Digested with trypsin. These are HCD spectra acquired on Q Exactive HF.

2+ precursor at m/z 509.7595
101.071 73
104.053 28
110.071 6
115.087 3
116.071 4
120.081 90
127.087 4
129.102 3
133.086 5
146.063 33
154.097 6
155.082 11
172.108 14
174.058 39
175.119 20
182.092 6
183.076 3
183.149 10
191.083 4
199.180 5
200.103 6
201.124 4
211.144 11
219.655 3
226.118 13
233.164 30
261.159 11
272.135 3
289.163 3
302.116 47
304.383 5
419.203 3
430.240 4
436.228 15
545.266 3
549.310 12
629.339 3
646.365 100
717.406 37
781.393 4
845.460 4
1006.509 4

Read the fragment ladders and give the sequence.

The precursor, m/z 509.7595 with charge state 2+, has neutral mass 1017.504 Da.

y series, read from the C-terminus, starting from water plus a proton (19.018):
y1 175.119: +156.101 = R
y2 289.163: +114.044 = N
y3 436.228: +147.065 = F
y4 549.310: +113.082 = L/I
y5 646.365: +97.055 = P
y6 717.406: +71.041 = A
y7 845.460: +128.054 = Q
End of the y ladder to MH+: 173.05 = M with the terminal +42.01

b ladder from the N-terminus, baseline proton = 1.007:
b1 174.058: +173.051 = M with the terminal +42.01
b2 302.116: +128.058 = Q

Match = [Acetyl]-MQAPLFNR, mass (calc.) = 1017.507 Da. The masses do not tell L from I, so that choice is not read from the ladders.

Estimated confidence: 0.99
Annotated peaks:
175.119,y(1) +R
289.163,y(2) +N
436.228,y(3) +F
549.310,y(4) +L
646.365,y(5) +P
717.406,y(6) +A
845.460,y(7) +Q
174.058,b(1) +[Acetyl]-M
302.116,b(2) +Q
272.135,y(2)-NH3
419.203,y(3)-NH3
629.339,y(5)-NH3
146.063,a(1)
172.108,internal QA-CO
183.149,internal PL-CO
200.103,internal QA
211.144,internal PL
233.164,internal LF-CO
261.159,internal LF
101.071,imm Q
104.053,imm M
120.081,imm F